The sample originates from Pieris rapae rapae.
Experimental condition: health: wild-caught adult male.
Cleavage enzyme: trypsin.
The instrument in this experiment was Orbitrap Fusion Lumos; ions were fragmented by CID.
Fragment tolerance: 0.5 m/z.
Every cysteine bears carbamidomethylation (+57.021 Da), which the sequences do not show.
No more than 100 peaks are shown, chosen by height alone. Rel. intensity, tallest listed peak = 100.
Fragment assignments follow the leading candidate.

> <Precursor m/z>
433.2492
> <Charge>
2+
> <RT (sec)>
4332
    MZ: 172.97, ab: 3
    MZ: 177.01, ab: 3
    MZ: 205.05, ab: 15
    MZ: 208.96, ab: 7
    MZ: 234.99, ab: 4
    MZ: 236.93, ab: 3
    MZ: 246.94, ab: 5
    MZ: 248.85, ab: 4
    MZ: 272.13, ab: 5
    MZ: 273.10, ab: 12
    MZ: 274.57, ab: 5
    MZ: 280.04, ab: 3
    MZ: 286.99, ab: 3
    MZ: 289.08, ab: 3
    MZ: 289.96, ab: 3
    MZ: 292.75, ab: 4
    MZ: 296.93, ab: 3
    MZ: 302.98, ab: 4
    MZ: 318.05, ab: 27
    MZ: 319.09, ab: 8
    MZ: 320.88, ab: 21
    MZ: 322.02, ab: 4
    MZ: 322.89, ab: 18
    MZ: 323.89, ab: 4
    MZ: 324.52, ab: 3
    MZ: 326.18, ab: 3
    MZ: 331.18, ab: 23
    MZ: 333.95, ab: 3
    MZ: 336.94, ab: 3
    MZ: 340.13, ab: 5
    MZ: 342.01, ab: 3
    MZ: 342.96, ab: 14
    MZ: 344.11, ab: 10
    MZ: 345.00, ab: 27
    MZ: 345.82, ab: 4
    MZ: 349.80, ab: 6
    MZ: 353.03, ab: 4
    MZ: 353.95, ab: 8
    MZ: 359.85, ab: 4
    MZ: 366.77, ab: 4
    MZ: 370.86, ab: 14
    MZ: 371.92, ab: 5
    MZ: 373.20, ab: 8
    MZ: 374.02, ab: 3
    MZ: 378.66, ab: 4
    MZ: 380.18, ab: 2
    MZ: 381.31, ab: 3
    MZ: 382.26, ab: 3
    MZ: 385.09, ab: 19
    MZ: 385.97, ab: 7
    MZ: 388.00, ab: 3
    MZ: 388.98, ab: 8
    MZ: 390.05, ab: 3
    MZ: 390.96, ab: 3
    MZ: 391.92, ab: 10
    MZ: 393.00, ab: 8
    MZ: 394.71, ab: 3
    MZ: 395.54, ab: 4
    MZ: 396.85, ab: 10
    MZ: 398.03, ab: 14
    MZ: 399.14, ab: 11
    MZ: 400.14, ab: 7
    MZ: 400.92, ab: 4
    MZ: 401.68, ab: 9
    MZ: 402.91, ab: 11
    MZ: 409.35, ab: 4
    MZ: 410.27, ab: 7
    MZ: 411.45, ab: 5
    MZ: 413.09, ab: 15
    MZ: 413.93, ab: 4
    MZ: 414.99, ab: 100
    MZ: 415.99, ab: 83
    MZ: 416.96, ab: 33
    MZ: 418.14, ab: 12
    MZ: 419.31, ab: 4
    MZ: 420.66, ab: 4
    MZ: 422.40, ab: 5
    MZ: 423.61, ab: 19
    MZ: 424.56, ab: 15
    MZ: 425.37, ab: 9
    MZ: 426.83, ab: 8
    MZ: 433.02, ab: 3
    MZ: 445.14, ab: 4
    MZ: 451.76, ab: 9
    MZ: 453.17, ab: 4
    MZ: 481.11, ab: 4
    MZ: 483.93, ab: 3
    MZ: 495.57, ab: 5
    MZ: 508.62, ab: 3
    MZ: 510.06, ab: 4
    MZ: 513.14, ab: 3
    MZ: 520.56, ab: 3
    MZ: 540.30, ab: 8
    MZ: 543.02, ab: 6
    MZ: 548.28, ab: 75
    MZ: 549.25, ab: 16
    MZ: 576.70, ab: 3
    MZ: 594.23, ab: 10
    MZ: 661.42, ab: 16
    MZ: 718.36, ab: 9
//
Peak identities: y2 +PR (272.13), y3 +L (385.09), y4 +Y (548.28), y5 +I (661.42), y5^2 (331.18), y6 +G (718.36), b2 +FG (205.05), b3 +I (318.05), b4 +Y (481.11), b5 +L (594.23), a2 (177.01), y4 M+1 (549.25)
Candidates, best first:
  FGIYLPR - 0.95
Mods: none; Molecular formula: C43H64N10O9; Error: -2.2 ppm; Explained intensity: 23%; Backbone bonds with an ion: 5 of 6; Residues the ladder does not order: P6-R7